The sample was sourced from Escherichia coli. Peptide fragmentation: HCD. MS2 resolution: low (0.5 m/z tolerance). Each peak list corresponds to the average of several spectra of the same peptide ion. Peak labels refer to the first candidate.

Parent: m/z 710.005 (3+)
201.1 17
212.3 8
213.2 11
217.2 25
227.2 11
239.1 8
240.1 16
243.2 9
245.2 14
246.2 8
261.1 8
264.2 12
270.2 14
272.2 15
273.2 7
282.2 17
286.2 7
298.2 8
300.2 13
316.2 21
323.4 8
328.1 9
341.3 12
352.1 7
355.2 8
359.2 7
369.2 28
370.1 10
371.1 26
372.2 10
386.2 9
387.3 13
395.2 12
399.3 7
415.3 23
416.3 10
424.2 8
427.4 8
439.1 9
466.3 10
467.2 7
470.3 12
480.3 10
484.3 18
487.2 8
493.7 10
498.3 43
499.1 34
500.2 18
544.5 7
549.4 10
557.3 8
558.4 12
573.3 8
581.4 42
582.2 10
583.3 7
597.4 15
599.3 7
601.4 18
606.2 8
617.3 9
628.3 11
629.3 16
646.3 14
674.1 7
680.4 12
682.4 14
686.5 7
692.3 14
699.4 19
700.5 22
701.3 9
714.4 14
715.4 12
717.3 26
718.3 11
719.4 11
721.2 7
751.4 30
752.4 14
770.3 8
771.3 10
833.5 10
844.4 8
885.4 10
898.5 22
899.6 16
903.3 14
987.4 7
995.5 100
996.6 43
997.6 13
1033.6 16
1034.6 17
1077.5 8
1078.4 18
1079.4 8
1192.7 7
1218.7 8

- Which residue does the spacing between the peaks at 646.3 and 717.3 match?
  Between the peaks lies a gap of 71.0, matching alanine (A), for which the residue mass is 71.0.

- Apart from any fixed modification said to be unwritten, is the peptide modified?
  Yes, the peptide carries a heavy SILAC label on L16.

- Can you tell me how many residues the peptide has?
  Residue count: 18.

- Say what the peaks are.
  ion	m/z
y8	995.5
y8 M+1	996.6
y8^2	498.3
y4	581.4
y6	751.4
b6	717.3
y7	898.5
b2-NH3	240.1
y7 M+1	899.6
b5	646.3
y6 M+1	752.4
b8	903.3
y5	680.4
y3	395.2
b10-H2O^2	558.4
b6 M+1	718.3
y4 M+1	582.2
b8-H2O	885.4
b7-NH3	771.3
b3	386.2
b2-H2O	239.1
b7-H2O	770.3
b6^2	359.2
b9-NH3	987.4

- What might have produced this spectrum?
  QQEMEAADTEPFAVWL[Label:13C(6)]EK
Confidence: 0.99

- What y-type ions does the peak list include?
  y3, y4, y5, y6, y7 and y8.